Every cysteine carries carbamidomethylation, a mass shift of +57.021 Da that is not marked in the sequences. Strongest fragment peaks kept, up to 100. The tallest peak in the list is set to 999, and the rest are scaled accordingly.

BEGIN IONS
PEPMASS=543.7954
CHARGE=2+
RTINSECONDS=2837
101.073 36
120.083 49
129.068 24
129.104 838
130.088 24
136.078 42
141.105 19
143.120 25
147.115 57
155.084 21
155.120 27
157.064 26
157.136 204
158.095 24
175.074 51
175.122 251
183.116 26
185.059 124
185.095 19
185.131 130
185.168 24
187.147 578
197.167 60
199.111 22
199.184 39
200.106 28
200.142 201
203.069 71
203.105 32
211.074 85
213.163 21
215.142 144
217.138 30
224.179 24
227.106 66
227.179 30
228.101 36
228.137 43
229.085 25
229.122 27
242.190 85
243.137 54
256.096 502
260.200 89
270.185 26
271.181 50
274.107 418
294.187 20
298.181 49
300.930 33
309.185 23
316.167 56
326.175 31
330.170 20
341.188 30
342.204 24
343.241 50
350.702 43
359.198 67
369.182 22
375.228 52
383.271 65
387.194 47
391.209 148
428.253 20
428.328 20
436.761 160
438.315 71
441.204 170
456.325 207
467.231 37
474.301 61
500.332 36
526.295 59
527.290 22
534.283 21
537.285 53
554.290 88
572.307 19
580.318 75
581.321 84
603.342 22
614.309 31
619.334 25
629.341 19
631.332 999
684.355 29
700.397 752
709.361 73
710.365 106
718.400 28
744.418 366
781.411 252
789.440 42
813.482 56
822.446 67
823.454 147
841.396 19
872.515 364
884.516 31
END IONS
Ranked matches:
1. N(+0.98)SAIPEVDLK [high]
Calculated monoisotopic mass: 1085.5605 Da | Error: +14.5 ppm | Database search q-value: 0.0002 | Taxon: Brochothrix thermosphacta | Order not fixed by the main ion series: N1-S2
Annotated peaks:
129.104  y_1-H2O
130.088  y_1-NH3
147.115  y_1
175.074  a_2
185.059  b_2-H2O
203.069  b_2
242.190  y_2-H2O
256.096  b_3-H2O
260.200  y_2
274.107  b_3
326.175  internal PEV
350.702  y_6^2+
359.198  a_4
369.182  b_4-H2O
375.228  y_3
387.194  b_4
441.204  internal PEVD
474.301  y_4
554.290  internal PEVDL
603.342  y_5
700.397  y_6
813.482  y_7
884.516  y_8

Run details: The sample: material: bacterial cells; medium: meat simulation medium; time: exponential growth phase. The enzyme used for digestion was trypsin. Setup: Q Exactive HF-X, HCD.